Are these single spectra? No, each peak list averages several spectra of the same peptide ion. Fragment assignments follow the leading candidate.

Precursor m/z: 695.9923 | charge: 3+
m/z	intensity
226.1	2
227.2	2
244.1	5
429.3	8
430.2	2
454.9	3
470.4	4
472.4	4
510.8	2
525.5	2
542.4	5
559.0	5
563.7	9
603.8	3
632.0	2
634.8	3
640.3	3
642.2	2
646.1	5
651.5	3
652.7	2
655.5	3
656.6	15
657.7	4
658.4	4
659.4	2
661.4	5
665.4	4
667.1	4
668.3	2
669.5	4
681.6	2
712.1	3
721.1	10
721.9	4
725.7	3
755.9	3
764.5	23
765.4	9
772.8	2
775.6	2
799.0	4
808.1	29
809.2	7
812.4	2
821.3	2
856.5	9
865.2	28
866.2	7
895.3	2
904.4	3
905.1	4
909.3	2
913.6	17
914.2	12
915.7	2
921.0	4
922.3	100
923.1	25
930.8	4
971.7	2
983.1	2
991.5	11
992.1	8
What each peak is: 922.3: y16++ | 808.1: y14++ | 865.2: y15++ | 656.6: y11++ | 721.1: y12++ | 563.7: y10++ | 429.3: y4 | 646.1: b6 | 542.4: y5 | 244.1: b2 | 430.2: y4 isotope | 226.1: b2-H2O
Putative peptide: DQNNSSEWGEFLHLPGQK
Confidence in the match: 0.99
Runners-up: none found
Mods: none
Elemental formula: C91H132N26O31
Share of listed intensity explained: 46%
Backbone bonds with an ion: 8 of 17
Protein match: Vacuolar protein sorting-associated protein 1 (vps1, Q9URZ5)
Position in protein: 90-107
Order taken from the database: D1-Q2, G9-H13, P15-K18

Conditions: The sample comes from Schizosaccharomyces pombe. The fragmentation method was CID. Expect fragment mass errors of up to 0.5 m/z.